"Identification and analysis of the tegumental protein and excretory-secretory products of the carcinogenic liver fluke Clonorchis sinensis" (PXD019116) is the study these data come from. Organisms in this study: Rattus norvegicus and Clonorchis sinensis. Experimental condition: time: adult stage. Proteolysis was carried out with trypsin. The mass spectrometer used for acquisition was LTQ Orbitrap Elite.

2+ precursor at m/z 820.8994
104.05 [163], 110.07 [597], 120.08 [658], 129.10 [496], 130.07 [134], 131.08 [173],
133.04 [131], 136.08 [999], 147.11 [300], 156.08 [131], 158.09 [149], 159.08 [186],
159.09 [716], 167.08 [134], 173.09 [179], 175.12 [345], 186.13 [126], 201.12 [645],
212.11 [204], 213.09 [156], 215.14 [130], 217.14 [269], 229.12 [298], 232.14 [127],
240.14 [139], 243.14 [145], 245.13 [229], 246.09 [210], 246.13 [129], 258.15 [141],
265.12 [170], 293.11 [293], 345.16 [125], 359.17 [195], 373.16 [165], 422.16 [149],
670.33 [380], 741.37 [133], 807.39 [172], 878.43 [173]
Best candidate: EVYEELAHATEGRH
P(correct): 0.75
Close rivals: none
Precursor neutral mass: 1639.784 Da
Fragment ions:
y1+: 156.08
y6+: 670.33
y7+: 807.39
y8+: 878.43
b2+: 229.12
a2+: 201.12
internal YEE: 422.16
imm. H: 110.07
imm. Y: 136.08